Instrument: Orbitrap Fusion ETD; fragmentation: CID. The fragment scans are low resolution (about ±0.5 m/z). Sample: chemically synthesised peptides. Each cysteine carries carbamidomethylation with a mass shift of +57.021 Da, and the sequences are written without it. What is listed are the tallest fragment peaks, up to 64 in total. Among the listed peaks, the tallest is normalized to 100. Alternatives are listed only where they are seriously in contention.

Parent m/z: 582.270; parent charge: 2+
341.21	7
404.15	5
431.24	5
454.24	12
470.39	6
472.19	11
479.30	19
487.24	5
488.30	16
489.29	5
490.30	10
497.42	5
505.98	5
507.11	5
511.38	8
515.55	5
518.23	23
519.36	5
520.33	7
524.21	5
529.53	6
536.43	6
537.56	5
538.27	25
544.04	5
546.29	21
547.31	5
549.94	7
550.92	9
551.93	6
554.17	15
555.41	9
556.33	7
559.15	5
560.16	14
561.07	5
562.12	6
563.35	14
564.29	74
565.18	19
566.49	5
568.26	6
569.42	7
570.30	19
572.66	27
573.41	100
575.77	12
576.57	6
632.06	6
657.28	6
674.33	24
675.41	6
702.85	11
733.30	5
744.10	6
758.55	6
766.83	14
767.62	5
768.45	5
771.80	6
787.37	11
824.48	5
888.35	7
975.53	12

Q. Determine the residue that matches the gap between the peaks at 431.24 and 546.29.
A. For a gap of 115.05, the match is aspartate (D), with residue mass 115.03.

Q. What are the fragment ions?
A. {"y3": 431.24, "y4": 546.29, "y5": 674.33, "y6": 787.37, "y8": 975.53, "y8²⁺": 488.30, "b5": 490.30, "b7": 733.30, "y5-NH3": 657.28, "y8-H2O²⁺": 479.30, "b5-H2O": 472.19, "p-H2O²⁺": 573.41, "y4+i": 547.31, "y5+i": 675.41}

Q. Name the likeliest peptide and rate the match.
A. TSSTIQDQFH
Confidence in the match: 0.99
Alternatives: none

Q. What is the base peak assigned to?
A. The peak at m/z 573.41 is p-H2O²⁺: the whole peptide after loss of water.